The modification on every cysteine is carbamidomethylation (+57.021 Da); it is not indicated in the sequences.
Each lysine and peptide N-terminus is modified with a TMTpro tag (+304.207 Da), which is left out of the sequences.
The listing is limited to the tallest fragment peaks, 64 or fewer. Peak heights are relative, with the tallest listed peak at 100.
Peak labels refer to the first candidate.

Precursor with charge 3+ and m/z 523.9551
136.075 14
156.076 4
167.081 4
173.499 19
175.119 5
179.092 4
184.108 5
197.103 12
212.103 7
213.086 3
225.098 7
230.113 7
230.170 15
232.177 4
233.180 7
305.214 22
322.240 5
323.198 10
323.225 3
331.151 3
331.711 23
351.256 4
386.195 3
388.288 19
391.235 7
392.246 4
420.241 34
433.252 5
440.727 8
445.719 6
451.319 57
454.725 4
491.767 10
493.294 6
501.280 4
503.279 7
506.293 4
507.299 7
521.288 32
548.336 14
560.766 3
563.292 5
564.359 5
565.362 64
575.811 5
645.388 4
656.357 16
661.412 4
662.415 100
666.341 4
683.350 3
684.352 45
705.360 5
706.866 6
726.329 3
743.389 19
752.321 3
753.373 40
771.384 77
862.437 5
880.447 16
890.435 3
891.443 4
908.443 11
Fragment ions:
  451.319 y1
  565.362 y2
  662.415 y3
  331.711 y3^2+
  575.811 y7^2+
  420.241 b1
  521.288 b2
  684.352 b3
  771.384 b4
  908.443 b5
  454.725 b5^2+
  548.336 y2-NH3
  645.388 y3-NH3
  323.198 y3-NH3^2+
  503.279 b2-H2O
  666.341 b3-H2O
  753.373 b4-H2O
  890.435 b5-H2O
  445.719 b5-H2O^2+
  392.246 a1
  493.294 a2
  656.357 a3
  743.389 a4
  880.447 a5
  184.108 int PN-CO
  197.103 int SH-CO
  212.103 int PN
  225.098 int SH
  136.075 Y immonium
  305.214 intact tag
Peptide: DTYSHPNK
Confidence: 0.99
Other contenders: nothing close
Elemental formula: C57[13C]14H110N14[15N]4O21
Matched intensity: 77%
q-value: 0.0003
Source protein: Chromodomain helicase DNA binding protein 2 (Chd2, A0A0G2KA92)
Protein's organism: Rattus norvegicus
Residues the ladder does not order: none

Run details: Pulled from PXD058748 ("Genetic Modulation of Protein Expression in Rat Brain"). The origin of the sample is Rattus norvegicus. Sample details: material: whole brain. Protease used: trypsin. MS/MS on Orbitrap Fusion, fragmentation by HCD.